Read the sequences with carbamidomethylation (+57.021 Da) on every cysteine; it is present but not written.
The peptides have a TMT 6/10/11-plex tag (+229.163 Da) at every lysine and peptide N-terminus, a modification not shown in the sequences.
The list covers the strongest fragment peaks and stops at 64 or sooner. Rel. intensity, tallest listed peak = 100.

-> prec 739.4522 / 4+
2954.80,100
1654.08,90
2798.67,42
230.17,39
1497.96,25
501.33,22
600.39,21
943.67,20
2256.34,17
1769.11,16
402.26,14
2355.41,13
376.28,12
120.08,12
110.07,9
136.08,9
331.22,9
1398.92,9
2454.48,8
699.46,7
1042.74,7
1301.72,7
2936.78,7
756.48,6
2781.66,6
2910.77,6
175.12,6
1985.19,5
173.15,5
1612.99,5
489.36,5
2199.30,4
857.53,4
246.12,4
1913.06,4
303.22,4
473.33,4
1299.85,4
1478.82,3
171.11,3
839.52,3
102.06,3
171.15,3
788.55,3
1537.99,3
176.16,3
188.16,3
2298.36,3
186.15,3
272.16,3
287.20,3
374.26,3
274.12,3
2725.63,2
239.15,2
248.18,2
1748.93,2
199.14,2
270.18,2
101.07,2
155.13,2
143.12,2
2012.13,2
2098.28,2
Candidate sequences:
* TAVVVGTITDDVRVQEVPKLK, 99%
Elemental formula: C124[13C]12H235N30[15N]3O38 | Theoretical neutral mass: 2953.7784 Da | Explained intensity: 74% | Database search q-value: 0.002 | Protein's organism: Homo sapiens | Measured neutral mass: 2953.780 Da | Stretches of unproven order: T9-D10, V12-R13, Q15-E16, P18-K19
Peak identities: 2954.80: prec | 1654.08: y10 | 230.17: tag ion | 501.33: b3 | 600.39: b4 | 943.67: y4 | 2256.34: y16 | 1769.11: y11 | 402.26: b2 | 2355.41: y17 | 376.28: y1 | 331.22: b1 | 1398.92: y8 | 2454.48: y18 | 699.46: b5 | 1042.74: y5 | 1301.72: b11 | 756.48: b6 | 1985.19: y13 | 489.36: y2 | 2199.30: y15 | 857.53: b7 | 1913.06: b16 | 303.22: a1 | 473.33: a3 | 1299.85: y7 | 171.11: internal AV | 839.52: b7-H2O | 102.06: imm E | 171.15: internal VV-CO | 1537.99: y9-NH3 | 272.16: internal GTI | 374.26: a2 | 199.14: internal VV | 270.18: internal AVV | 101.07: imm Q | 143.12: internal AV-CO | 2012.13: b17 | 2098.28: y14

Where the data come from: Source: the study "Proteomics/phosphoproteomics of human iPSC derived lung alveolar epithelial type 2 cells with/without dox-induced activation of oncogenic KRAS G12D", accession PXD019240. Biological source: Homo sapiens. Digestion: trypsin. Tandem mass spectra were obtained on Q Exactive HF-X. Processing: isotope clusters collapsed and converted to charge 1; other peaks left as measured.